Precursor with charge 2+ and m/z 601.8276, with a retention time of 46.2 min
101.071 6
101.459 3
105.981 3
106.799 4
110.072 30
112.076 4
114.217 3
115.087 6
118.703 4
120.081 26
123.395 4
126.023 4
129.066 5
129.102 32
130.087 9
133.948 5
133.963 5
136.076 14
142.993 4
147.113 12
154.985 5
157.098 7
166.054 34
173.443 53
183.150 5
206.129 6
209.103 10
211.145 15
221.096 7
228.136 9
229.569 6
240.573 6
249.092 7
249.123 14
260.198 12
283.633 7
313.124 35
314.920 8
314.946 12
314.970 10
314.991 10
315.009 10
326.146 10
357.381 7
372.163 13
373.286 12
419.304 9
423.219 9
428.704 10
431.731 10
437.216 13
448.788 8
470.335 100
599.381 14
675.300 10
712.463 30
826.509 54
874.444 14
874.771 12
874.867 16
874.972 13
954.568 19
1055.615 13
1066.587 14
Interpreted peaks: 101.071 imm(Q), 129.102 y1-H2O, 130.087 y1-NH3, 147.113 y1, 221.096 a2, 249.092 b2, 260.198 y2, 373.286 y3, 470.335 y4, 599.381 y5, 712.463 y6, 826.509 y7, 954.568 y8, 1055.615 y9
Rank 1: M[Oxidation]TQNLEPLLK
Confidence: very strong
Close rivals: n/a
Mass error: +2.5 ppm; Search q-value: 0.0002; Protein's organism: Homo sapiens; Precursor neutral mass: 1201.641 Da; Residues the ladder does not order: none

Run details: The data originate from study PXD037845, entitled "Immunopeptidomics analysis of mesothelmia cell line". Derived from Homo sapiens. A protease was not used on the sample before the peptides were measured. Instrument for these spectra: Orbitrap Fusion.